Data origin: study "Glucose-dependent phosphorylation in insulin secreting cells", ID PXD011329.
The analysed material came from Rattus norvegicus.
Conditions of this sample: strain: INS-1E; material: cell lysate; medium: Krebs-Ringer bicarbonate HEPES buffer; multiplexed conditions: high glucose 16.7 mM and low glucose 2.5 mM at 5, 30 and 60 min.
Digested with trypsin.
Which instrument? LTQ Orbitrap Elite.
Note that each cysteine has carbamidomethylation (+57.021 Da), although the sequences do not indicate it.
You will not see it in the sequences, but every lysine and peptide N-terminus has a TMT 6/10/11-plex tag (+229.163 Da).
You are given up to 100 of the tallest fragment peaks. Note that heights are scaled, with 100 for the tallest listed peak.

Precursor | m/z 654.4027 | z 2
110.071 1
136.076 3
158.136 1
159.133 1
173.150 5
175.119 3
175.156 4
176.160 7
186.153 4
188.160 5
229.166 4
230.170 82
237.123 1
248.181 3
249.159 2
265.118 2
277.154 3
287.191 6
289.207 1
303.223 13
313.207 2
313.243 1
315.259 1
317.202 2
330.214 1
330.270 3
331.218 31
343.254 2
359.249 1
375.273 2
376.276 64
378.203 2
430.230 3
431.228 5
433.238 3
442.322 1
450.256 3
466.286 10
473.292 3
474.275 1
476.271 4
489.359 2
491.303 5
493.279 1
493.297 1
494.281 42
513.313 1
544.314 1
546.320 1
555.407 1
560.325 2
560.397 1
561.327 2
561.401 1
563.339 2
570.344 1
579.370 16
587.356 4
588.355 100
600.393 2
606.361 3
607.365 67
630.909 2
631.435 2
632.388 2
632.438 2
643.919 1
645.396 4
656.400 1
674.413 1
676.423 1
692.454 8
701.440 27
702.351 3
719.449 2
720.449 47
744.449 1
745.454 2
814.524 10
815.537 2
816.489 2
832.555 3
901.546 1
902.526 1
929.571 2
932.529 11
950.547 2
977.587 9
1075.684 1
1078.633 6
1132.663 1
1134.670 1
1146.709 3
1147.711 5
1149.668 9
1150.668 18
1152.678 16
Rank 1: TYLLPDK (99%)
Formula: C56[13C]8H104N10[15N]2O16 | Calculated mass: 1306.7902 Da | Precursor error: +0.5 ppm | Bond coverage: 6 of 6 | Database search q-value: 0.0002 | Observed mass: 1306.791 Da
Fragment annotation:
- Y immonium, 136.076
- tag ion, 230.170
- int. YL-CO, 249.159
- int. YL, 277.154
- a1, 303.223
- b1, 331.218
- y1-NH3, 359.249
- y1, 376.276
- a2, 466.286
- y2-H2O, 473.292
- y2-NH3, 474.275
- b2-H2O, 476.271
- y2, 491.303
- b2, 494.281
- y3-H2O, 570.344
- a3, 579.370
- y3, 588.355
- b3, 607.365
- precursor-H2O++, 645.396
- a4, 692.454
- y4, 701.440
- b4, 720.449
- y5, 814.524
- b6, 932.529
- y6, 977.587